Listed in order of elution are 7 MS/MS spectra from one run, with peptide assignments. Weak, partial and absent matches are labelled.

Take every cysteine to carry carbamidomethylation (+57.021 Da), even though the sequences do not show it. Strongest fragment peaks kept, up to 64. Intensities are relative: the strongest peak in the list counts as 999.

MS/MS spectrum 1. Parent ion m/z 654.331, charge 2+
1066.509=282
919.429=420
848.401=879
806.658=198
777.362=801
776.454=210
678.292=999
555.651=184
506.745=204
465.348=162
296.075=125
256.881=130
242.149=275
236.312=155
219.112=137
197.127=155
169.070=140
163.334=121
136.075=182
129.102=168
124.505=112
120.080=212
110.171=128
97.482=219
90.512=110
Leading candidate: AAVFAAVGTCGQR, probable
Formula: C55H90N18O17S
Bond coverage: 5 of 12
Measured neutral mass: 1306.647 Da
Residues whose order the peaks leave open: A1-V3, G8-R13
Annotation: 120.080 imm(F); 219.112 internal-FA; 242.149 b3; 678.292 y6; 777.362 y7; 848.401 y8; 919.429 y9; 1066.509 y10

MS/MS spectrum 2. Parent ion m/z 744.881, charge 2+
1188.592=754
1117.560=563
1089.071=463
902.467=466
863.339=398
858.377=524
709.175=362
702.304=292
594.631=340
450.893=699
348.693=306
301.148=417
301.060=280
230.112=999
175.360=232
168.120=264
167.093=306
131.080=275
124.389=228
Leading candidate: SAAAASQDLEAVDLK, probable
Formula: C62H105N17O25
Bond coverage: 5 of 14
Measured neutral mass: 1487.747 Da
Residues whose order the peaks leave open: S1-A3, S6-Q7, L9-K15
Annotation: 131.080 a2; 230.112 b3; 301.148 b4; 702.304 b8; 902.467 y8; 1117.560 y10; 1188.592 y11

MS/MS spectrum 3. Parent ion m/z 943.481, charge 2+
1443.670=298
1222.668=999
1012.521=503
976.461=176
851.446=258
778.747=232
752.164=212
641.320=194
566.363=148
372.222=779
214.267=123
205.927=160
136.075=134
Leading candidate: SVGYQEPLPESEVVPQK, uncertain
Measured neutral mass: 1884.947 Da
Annotation: 136.075 imm(Y); 372.222 y3; 1012.521 y9; 1222.668 y11

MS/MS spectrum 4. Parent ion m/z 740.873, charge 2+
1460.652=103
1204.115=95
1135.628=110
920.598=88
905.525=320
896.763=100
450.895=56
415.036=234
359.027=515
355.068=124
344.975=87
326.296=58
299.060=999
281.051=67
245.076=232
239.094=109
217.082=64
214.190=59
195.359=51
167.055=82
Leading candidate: DETTETSGSLLSIK, uncertain
Measured neutral mass: 1479.731 Da
Annotation: 217.082 a2; 245.076 b2; 905.525 y9; 1135.628 y11

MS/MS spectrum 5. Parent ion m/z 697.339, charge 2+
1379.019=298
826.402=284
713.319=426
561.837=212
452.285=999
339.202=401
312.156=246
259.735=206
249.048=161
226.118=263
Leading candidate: (pyro)-QSIQQLSSYNSR, probable
Formula: C58H92N18O22
Bond coverage: 3 of 11
From protein: Uncharacterized protein (GSPATT00036290001, A0C8N8)
Protein positions: 44-55
Protein's organism: Paramecium tetraurelia
Measured neutral mass: 1392.663 Da
Residues whose order the peaks leave open: Q1-I3, S7-R12
Annotation: 312.156 b3; 713.319 y6; 826.402 y7

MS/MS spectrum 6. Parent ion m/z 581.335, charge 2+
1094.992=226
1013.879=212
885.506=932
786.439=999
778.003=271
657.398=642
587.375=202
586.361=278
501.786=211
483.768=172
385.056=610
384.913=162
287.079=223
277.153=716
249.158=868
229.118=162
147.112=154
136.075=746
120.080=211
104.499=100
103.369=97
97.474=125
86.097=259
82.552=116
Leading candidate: YLVEAGAIGLR, probable
Formula: C53H88N14O15
Bond coverage: 4 of 10
Measured neutral mass: 1160.655 Da
Residues whose order the peaks leave open: Y1-L2, G6-R11
Annotation: 86.097 imm(L/I); 136.075 imm(Y); 229.118 internal-VE; 249.158 a2; 277.153 b2; 586.361 y6; 657.398 y7; 786.439 y8; 885.506 y9

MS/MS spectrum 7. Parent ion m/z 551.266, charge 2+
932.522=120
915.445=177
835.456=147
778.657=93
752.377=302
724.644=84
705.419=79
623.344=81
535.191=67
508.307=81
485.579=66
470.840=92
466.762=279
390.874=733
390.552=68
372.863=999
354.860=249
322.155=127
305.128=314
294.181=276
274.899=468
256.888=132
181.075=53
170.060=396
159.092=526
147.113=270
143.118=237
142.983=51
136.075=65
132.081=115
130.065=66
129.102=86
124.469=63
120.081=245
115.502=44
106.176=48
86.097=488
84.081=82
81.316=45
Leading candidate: WYEDTIFK, secure
Formula: C54H72N10O15
Bond coverage: 6 of 7
Measured neutral mass: 1100.517 Da
Residues whose order the peaks leave open: T5-I6
Annotation: 84.081 imm(K-NH3); 86.097 imm(L/I); 120.081 imm(F); 129.102 y1-H2O; 136.075 imm(Y); 147.113 y1; 159.092 imm(W); 294.181 y2; 322.155 a2; 508.307 y4; 623.344 y5; 752.377 y6; 915.445 y7

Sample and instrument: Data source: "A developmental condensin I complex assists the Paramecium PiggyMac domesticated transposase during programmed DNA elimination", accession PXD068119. Source species: Paramecium tetraurelia. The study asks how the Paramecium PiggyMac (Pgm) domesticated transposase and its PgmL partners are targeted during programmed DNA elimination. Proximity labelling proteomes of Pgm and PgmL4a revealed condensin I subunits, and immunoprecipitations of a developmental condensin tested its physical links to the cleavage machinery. Protein cleavage by trypsin. Instrument = timsTOF Pro 2.